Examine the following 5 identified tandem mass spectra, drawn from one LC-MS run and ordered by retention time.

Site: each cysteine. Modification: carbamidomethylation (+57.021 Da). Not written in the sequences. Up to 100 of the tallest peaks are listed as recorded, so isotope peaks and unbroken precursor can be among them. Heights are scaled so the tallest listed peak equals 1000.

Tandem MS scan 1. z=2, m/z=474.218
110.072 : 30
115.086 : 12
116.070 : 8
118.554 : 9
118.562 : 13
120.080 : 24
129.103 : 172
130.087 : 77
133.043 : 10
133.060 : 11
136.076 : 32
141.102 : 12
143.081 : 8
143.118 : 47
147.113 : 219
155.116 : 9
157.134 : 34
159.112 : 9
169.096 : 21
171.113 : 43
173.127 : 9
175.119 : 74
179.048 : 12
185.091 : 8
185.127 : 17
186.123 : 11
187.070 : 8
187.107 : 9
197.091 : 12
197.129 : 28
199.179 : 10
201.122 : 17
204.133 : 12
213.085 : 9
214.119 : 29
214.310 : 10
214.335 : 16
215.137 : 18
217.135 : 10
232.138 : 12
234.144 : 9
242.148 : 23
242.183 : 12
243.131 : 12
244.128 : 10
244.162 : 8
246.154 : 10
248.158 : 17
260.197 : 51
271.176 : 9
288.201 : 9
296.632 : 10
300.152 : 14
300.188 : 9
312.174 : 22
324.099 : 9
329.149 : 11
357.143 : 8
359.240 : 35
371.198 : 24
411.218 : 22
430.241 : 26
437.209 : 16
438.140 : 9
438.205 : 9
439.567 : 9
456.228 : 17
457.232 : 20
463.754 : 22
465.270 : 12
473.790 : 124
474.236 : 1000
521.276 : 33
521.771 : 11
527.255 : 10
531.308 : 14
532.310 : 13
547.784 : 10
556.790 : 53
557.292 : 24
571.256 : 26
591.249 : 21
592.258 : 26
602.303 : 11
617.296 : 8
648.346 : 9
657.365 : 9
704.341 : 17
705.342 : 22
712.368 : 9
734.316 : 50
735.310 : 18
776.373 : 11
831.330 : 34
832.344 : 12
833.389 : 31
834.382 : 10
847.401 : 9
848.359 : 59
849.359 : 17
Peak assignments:
y1 147.113
y1-H2O 129.103
y1-NH3 130.087
y6 848.359
y5 734.316
y6-NH3 831.330
Imm-Y 136.076
b2 214.119
y4 571.256
y3 411.218
y2 248.158
y6 13C 849.359
b2-NH3 197.091
a2 186.123
Imm-C(cam) 133.043
internal NYC 438.140
Best hit: VNYCYTK
Assignment confidence: very strong

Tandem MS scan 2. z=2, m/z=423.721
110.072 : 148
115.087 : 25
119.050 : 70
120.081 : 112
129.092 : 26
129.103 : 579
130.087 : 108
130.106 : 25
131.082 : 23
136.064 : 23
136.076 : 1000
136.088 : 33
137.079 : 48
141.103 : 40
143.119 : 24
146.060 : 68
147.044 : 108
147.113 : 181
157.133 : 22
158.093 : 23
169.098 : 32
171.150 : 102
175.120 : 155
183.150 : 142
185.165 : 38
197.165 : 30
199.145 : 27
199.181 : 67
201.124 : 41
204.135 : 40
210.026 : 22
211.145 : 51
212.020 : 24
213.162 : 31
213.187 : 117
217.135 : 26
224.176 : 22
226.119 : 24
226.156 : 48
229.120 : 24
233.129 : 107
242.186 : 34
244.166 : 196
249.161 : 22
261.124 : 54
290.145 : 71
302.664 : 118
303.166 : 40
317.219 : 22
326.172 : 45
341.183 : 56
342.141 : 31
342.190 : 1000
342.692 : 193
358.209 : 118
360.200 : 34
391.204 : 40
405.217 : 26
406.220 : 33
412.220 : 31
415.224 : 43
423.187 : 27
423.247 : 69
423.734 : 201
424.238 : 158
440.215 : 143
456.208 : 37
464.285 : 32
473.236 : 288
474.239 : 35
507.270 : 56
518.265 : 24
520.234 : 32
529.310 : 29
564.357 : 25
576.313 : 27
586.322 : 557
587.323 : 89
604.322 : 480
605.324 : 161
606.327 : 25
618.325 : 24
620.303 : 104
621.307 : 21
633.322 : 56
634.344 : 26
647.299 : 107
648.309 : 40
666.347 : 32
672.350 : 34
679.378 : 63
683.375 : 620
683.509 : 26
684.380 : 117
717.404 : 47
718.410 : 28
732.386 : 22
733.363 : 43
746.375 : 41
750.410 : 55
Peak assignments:
Imm-Y 136.076
y6++ 342.190
y6 683.375
y1-H2O 129.103
y5 586.322
y4 473.236
y2 244.166
y6++ 13C 342.692
y1 147.113
internal PLDN 440.215
internal PL-CO 183.150
y3 358.209
y6 13C 684.380
y1-NH3 130.087
a2 233.129
y5 13C 587.323
y3-NH3 341.183
b2 261.124
internal PL 211.145
Imm-Y 13C 137.079
y2-H2O 226.156
internal PLD 326.172
internal LD-CO 201.124
y4-NH3 456.208
y4 13C 474.239
y6-NH3 666.347
y1-H2O 13C 130.106
internal LD 229.120
Best hit: YPLDNPK
Assignment confidence: very strong

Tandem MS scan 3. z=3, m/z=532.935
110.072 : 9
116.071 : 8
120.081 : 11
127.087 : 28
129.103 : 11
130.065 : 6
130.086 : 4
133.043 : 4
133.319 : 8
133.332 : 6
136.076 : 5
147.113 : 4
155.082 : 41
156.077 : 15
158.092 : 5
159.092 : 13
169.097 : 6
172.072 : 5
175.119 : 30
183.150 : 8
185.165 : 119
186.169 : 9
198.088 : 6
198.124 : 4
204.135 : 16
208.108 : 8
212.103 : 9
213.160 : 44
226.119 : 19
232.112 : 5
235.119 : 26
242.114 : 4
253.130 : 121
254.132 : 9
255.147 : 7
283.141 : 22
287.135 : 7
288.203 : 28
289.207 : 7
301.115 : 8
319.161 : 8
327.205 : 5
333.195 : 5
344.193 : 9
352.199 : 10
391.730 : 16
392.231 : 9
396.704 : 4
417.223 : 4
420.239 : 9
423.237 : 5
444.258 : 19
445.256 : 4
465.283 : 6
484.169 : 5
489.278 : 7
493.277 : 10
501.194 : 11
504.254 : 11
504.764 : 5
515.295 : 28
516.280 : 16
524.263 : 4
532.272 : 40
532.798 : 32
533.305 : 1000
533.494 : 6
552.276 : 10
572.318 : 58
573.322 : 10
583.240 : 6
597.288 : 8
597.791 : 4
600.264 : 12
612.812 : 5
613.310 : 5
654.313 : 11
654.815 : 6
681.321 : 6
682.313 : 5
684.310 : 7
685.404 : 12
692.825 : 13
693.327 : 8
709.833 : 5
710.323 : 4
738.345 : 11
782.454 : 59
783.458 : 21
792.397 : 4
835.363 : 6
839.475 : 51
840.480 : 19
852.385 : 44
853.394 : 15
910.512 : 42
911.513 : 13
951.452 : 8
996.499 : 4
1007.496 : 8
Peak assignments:
a2 185.165
b2 213.160
y1 175.119
y12++ 692.825
Imm-H 110.072
a2 13C 186.169
y12++ 13C 693.327
y12-NH3++ 684.310
y11++ 612.812
y11++ 13C 613.310
y1-NH3 158.092
y4 417.223
Imm-C(cam) 133.043
y9 996.499
Best hit: LVCVENTHNIQGGR
Assignment confidence: very strong

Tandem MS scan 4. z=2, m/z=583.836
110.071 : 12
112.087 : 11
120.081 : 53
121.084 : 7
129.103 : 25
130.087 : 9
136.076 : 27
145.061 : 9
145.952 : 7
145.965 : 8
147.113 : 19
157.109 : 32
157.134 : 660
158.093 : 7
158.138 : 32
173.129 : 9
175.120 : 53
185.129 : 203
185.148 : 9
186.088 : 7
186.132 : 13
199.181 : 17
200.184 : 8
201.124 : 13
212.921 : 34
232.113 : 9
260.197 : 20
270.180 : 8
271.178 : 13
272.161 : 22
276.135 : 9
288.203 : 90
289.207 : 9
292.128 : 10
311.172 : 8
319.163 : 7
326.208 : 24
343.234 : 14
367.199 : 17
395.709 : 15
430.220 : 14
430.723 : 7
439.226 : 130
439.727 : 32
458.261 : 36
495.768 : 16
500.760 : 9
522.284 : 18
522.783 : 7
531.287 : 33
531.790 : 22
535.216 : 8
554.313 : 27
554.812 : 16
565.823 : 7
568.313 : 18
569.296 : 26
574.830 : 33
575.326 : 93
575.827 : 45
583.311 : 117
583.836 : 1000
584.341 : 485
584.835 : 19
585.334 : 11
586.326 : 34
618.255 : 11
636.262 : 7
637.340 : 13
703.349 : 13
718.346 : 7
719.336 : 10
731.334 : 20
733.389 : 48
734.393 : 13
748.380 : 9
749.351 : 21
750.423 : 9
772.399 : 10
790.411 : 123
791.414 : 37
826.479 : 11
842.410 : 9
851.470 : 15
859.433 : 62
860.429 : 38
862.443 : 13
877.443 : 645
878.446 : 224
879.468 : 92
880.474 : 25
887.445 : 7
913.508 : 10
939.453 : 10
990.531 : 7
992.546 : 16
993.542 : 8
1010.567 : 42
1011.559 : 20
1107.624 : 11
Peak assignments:
prec++ 583.836
prec++ 13C 584.341
prec-NH3++ 575.326
b8 879.468
y2 288.203
y1 175.120
b7-NH3 733.389
prec-NH3++ 13C 575.827
y9 1010.567
prec-H2O++ 574.830
y1-H2O 157.109
b8 13C 880.474
b7-NH3++ 367.199
b9 992.546
a8 851.470
b8-NH3 862.443
b7-NH3 13C 734.393
y2-NH3 271.178
b6 637.340
y7 826.479
Imm-R-NH3 112.087
y8 913.508
b7 750.423
y2 13C 289.207
b9 13C 993.542
y1-NH3 158.093
Best hit: RPSPAQLELR
Assignment confidence: very strong

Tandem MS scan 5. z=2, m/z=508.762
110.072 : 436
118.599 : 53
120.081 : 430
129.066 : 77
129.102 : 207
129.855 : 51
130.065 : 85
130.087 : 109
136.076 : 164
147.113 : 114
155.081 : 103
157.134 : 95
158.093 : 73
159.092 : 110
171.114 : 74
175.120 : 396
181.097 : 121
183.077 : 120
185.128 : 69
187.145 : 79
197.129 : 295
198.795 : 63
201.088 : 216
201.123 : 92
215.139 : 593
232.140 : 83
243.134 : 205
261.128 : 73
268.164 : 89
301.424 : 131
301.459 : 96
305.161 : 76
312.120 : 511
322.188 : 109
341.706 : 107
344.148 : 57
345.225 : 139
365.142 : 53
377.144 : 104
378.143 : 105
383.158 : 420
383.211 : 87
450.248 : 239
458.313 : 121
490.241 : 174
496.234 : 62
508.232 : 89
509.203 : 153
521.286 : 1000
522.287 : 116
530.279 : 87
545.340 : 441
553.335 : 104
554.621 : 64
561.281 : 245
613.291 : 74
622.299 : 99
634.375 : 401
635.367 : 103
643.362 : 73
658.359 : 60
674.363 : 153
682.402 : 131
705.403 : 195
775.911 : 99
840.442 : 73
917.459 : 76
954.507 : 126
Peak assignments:
y4 521.286
b3 312.120
Imm-F 120.081
b4 383.158
y5 634.375
y1 175.120
y3 450.248
y6 705.403
b2 183.077
y4 13C 522.287
y2 322.188
a2 155.081
y2-NH3 305.161
y1-NH3 158.093
b5 496.234
b4-H2O 365.142
Best hit: (pyro)-QAEALAQFR
Assignment confidence: very strong

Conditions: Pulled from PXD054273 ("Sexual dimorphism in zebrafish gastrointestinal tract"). The sample derives from Danio rerio. The sample: material: gastrointestinal tract. Peptides were generated by digestion with trypsin. The spectra come from Q Exactive HF, and fragmentation was by HCD.